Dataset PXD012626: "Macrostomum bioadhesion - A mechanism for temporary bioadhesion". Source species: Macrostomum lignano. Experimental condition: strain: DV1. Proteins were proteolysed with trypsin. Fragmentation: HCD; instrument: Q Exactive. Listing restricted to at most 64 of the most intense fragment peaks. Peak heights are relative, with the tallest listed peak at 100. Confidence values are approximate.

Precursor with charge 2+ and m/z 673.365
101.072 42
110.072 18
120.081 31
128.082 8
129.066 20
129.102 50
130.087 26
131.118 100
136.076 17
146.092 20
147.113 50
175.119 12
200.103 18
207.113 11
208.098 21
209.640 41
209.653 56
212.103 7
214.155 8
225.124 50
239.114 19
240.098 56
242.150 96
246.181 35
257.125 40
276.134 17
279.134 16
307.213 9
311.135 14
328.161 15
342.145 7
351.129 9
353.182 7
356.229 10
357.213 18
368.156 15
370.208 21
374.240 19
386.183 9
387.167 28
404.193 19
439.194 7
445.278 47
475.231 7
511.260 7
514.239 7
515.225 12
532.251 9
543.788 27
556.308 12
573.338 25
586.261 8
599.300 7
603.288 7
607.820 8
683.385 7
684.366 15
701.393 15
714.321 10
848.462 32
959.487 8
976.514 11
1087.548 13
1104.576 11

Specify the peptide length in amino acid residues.
It has 11 residues.

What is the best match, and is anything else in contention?
LQQQFQQAQVK - 0.99

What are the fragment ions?
101.07 is imm(Q); 120.08 is imm(F); 129.10 is y_1-H2O; 130.09 is y_1-NH3; 147.11 is y_1; 214.16 is a_2; 225.12 is b_2-NH3; 242.15 is b_2; 246.18 is y_2; 328.16 is internal QQA; 353.18 is b_3-NH3; 356.23 is y_3-H2O; 357.21 is y_3-NH3; 370.21 is b_3; 374.24 is y_3; 404.19 is internal QQF; 445.28 is y_4; 475.23 is internal FQQA; 532.25 is internal QQQF; 556.31 is y_5-NH3; 573.34 is y_5; 684.37 is y_6-NH3; 701.39 is y_6; 848.46 is y_7; 959.49 is y_8-NH3; 976.51 is y_8; 1087.55 is y_9-NH3; 1104.58 is y_9